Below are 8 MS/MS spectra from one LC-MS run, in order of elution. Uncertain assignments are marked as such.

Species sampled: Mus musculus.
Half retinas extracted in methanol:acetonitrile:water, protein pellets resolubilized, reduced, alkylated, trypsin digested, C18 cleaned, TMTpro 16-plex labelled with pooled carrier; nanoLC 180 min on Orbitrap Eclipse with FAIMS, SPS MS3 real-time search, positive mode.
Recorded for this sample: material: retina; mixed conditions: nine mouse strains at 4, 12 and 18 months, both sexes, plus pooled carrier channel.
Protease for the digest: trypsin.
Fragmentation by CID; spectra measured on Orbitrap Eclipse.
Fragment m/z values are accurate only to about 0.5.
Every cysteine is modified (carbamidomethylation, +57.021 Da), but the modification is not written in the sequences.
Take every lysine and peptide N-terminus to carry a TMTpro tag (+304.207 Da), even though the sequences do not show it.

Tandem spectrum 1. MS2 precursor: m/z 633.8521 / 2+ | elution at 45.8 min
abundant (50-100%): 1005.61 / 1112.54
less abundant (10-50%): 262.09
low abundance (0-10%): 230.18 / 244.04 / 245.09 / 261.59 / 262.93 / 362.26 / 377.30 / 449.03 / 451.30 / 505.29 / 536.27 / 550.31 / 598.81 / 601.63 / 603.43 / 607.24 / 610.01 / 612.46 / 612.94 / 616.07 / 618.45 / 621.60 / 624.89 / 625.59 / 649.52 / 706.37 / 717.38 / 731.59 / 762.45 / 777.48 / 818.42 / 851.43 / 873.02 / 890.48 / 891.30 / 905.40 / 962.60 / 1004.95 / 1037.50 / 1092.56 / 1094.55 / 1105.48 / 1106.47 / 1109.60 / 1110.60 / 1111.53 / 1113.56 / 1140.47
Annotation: {"y2": 262.09, "y6": 618.45, "y8": 818.42, "b4": 649.52, "b5": 706.37, "b6": 777.48, "b7": 890.48, "b8": 1005.61, "b9": 1092.56, "y2-17": 245.09, "p-18^2+": 624.89, "b7 13C": 891.30}
Possible identities:
  GSSIGAIDSR | 99%
Theoretical neutral mass: 1265.6900 Da

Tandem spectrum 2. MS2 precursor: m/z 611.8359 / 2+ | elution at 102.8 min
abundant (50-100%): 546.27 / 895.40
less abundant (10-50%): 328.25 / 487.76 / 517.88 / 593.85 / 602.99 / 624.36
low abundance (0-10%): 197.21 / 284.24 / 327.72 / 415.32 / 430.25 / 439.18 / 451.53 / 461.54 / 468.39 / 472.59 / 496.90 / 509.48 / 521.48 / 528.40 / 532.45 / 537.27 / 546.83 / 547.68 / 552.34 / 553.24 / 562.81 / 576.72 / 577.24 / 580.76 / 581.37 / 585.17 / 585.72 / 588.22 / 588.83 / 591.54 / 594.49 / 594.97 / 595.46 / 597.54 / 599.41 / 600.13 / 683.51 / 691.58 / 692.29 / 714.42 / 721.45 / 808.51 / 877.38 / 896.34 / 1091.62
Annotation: {"y3": 328.25, "y4": 415.32, "y6": 599.41, "y7": 714.42, "b2": 509.48, "b3": 624.36, "b4": 721.45, "b5": 808.51, "b6": 895.40, "b8": 1091.62, "y6-18": 581.37, "b6-18": 877.38, "p-18^2+": 602.99, "b6 13C": 896.34}
Possible identities:
  GFDPSSPVL | 99%
Theoretical neutral mass: 1221.6566 Da

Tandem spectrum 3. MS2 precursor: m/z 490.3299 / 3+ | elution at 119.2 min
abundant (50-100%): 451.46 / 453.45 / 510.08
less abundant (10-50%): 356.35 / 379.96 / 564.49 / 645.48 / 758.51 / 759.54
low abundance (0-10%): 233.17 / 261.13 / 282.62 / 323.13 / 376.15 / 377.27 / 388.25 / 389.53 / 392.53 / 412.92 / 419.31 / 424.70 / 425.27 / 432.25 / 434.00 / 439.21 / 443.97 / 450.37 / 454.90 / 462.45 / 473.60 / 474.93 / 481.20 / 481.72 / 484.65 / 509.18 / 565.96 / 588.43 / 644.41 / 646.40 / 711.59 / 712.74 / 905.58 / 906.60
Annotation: {"y1": 451.46, "y2": 564.49, "y3": 711.59, "y3^2+": 356.35, "b4": 645.48, "b5": 758.51, "b5^2+": 379.96, "b6": 905.58, "b6^2+": 453.45, "b7^2+": 510.08, "b4 13C": 646.40, "y3 13C": 712.74, "b5 13C": 759.54, "b6 13C": 906.60}
Possible identities:
  AVLGIFLK | 99%
Theoretical neutral mass: 1467.9674 Da

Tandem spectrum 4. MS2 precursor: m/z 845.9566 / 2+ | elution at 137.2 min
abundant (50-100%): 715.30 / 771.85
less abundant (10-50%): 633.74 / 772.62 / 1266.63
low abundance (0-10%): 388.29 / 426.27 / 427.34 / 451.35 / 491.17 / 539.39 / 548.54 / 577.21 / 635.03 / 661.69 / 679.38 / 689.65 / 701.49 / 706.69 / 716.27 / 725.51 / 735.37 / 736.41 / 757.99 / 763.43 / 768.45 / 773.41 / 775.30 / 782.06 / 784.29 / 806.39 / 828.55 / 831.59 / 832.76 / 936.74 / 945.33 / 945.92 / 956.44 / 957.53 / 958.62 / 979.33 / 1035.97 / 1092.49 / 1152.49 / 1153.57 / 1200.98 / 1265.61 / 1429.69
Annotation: {"y3": 426.27, "y6": 735.37, "b4": 679.38, "b6": 956.44, "b8": 1152.49, "b9": 1265.61}
Possible identities:
  SSSIYNPVIYIM | 80%

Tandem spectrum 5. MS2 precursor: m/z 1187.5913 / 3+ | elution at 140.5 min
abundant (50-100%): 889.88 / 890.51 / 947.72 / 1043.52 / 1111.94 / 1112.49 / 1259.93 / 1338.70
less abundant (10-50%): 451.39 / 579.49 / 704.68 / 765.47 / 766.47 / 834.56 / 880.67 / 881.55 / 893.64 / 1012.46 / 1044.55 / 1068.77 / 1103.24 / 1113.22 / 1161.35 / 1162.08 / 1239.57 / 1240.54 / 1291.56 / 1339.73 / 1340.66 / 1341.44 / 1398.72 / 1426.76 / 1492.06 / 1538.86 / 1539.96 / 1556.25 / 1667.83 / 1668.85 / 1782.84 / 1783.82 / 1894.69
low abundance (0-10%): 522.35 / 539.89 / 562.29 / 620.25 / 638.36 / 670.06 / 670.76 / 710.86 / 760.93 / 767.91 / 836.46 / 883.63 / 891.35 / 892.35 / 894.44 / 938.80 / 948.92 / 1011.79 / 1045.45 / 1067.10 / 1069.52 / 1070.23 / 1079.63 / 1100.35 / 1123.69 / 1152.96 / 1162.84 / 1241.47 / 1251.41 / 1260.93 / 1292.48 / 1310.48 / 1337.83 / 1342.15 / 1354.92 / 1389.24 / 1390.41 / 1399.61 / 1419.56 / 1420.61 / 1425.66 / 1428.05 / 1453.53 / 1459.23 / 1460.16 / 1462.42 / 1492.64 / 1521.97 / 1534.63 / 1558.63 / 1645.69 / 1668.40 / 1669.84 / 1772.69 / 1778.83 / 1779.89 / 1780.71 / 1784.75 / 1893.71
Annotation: {"y1": 451.39, "y2": 579.49, "y3": 765.47, "y4": 836.46, "y5": 893.64, "y6": 1079.63, "y8": 1291.56, "y9": 1419.56, "y10": 1534.63, "y10^2+": 767.91, "y12": 1778.83, "y12^2+": 889.88, "y13": 1893.71, "y13^2+": 947.72, "y15^2+": 1068.77, "y16^2+": 1112.49, "y17^2+": 1161.35, "y19^2+": 1259.93, "y22^2+": 1462.42, "b3": 638.36, "b5": 880.67, "b6": 1043.52, "b8": 1239.57, "b9": 1338.70, "b9^2+": 670.06, "b10": 1425.66, "b11": 1538.86, "b12": 1667.83, "b12^2+": 834.56, "b13": 1782.84, "b23^2+": 1492.06, "y16-18^2+": 1103.24, "b5 13C": 881.55, "y5 13C": 894.44, "b6 13C": 1044.55, "y8 13C": 1292.48, "b9 13C": 1339.73, "y9 13C": 1420.61, "b11 13C": 1539.96, "y12 13C": 1779.89, "b13 13C": 1783.82}
Possible identities:
  SFVQNYPVVSIEDPFDQD(-18.01)DWGAWQK | 35%
  SFVQNYPVVSIEDPFDQDD(-18.01)WGAWQK | 35%
  SFVQNYPVVSIEDPFD(-18.01)QDDWGAWQK | 15%
These differ only in where the modification sits.

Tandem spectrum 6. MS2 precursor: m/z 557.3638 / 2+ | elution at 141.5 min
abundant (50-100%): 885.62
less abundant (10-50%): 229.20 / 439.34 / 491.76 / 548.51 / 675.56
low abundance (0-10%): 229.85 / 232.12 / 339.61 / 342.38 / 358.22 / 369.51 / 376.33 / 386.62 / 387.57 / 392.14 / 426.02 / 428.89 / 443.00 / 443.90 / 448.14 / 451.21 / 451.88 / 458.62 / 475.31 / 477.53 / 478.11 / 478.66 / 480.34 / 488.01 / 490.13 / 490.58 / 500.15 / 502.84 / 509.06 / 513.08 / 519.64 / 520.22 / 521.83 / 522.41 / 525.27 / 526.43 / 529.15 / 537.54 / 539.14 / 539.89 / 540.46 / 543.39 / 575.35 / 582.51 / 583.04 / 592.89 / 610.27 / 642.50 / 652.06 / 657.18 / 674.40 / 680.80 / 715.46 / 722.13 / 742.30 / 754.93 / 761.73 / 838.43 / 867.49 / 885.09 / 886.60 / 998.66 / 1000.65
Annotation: {"y2": 229.20, "b6": 885.62, "y5-18": 478.11, "p-18^2+": 548.51, "b6 13C": 886.60}
Possible identities:
  SLLPGLLP | 90%
Theoretical neutral mass: 1112.7130 Da

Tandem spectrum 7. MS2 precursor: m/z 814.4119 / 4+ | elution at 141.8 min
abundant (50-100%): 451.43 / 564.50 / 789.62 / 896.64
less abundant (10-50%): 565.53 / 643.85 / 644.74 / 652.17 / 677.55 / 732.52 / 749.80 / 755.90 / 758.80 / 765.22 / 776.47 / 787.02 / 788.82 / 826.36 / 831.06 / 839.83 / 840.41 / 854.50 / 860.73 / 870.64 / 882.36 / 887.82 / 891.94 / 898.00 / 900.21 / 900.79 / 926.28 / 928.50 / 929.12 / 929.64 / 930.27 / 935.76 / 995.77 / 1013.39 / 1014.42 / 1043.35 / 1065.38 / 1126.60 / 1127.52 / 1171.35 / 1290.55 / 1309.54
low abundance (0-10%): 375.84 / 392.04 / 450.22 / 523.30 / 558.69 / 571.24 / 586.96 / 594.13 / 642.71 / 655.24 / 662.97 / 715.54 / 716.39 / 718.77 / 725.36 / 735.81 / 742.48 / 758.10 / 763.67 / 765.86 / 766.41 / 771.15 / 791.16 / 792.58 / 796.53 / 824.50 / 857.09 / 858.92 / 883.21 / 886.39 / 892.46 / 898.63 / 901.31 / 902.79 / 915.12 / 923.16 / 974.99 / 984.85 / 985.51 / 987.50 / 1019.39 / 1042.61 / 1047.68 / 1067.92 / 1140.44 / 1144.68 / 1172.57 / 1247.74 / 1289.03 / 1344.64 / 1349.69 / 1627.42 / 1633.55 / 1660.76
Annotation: {"y1": 451.43, "y2": 564.50, "y3": 677.55, "y10^2+": 732.52, "y11^2+": 788.82, "y12^2+": 870.64, "y15^2+": 984.85, "y16^2+": 1042.61, "b2": 523.30, "b3": 652.17, "b5": 928.50, "b6": 1043.35, "b11^2+": 758.80, "b12^2+": 839.83, "b13^2+": 896.64, "b12-18": 1660.76, "b12-18^2+": 831.06, "y2 13C": 565.53}
Possible identities:
  AFELYDQDGN(+0.98)GYIDENELDALLK | 90%
  AFELYDQ(+0.98)DGNGYIDENELDALLK | 5%
These differ only in where the modification sits.
Theoretical neutral mass: 3253.6164 Da

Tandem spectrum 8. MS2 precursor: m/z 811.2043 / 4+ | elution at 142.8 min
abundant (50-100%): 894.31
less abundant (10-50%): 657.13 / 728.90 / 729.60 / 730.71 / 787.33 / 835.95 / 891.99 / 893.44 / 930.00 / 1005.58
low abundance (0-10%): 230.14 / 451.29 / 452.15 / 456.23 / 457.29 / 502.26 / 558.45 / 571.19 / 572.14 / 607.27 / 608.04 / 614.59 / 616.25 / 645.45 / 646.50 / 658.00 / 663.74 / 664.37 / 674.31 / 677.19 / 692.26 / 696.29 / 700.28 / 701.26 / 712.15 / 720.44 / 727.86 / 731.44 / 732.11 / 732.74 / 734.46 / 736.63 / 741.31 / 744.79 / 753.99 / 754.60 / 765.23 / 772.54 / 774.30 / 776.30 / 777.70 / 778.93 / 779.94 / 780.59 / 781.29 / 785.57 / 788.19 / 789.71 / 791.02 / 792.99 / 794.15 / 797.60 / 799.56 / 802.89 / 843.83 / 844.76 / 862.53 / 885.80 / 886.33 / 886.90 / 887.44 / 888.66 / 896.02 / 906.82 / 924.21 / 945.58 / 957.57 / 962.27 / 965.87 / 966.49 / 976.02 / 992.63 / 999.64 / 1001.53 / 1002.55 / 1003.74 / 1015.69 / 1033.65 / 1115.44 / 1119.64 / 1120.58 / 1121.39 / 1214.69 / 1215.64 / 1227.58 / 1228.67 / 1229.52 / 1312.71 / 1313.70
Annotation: {"y2": 230.14, "y4": 456.23, "y5": 571.19, "y10^2+": 728.90, "y13^2+": 891.99, "b3": 645.45, "b10^2+": 657.13, "b12^2+": 787.33, "b14^2+": 893.44, "y5 13C": 572.14, "b3 13C": 646.50}
Possible identities:
  NLISPDLGVVFLNVPENLKDPEPN | 90%
Theoretical neutral mass: 3240.7891 Da